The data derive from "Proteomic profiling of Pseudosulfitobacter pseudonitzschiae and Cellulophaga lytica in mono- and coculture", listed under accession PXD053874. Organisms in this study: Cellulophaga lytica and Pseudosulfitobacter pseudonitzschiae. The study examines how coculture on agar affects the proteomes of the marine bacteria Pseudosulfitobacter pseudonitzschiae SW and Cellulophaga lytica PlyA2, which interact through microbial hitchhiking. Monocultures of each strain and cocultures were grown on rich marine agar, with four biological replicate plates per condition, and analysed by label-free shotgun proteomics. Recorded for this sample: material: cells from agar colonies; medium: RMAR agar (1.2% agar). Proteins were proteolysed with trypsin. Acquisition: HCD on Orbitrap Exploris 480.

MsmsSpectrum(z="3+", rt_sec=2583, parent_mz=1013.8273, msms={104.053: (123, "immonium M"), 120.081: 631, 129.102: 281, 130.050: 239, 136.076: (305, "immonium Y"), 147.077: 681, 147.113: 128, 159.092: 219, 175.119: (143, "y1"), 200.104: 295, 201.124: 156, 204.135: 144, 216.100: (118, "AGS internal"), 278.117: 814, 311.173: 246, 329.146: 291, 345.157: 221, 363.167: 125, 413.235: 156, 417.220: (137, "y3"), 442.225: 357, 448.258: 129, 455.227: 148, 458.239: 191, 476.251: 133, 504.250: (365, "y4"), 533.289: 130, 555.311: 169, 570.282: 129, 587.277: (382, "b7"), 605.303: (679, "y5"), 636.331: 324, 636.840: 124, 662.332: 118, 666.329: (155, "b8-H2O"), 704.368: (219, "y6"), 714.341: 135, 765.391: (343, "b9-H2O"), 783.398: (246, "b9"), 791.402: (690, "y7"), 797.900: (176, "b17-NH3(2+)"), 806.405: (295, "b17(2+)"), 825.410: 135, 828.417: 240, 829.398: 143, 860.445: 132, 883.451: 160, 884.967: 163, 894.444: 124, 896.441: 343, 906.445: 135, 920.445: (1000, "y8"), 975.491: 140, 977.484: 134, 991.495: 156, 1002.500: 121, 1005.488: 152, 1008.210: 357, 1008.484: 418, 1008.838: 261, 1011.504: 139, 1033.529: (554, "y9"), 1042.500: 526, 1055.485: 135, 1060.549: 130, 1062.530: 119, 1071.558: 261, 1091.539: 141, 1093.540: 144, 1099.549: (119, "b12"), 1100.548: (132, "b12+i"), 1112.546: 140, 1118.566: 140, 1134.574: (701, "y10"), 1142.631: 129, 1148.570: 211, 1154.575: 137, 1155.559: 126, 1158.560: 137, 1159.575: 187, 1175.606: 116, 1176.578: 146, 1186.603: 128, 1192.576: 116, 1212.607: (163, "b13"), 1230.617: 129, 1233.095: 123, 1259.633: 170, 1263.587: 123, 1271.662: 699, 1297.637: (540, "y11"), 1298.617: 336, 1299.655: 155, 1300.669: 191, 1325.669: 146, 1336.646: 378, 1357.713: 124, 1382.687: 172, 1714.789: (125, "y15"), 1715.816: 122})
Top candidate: GKADAGSPVTSQLIDNGMYTIESVTSNQR, probability 99%
Mass error: -0.5 ppm; Source protein: Parallel beta-helix repeat (Celly_3113, F0RDX5); Organism: Cellulophaga lytica; Precursor neutral mass: 3038.460 Da; Order not fixed by the main ion series: G1-S7, P8-V9, T10-Q12, D15-G17, N27-Q28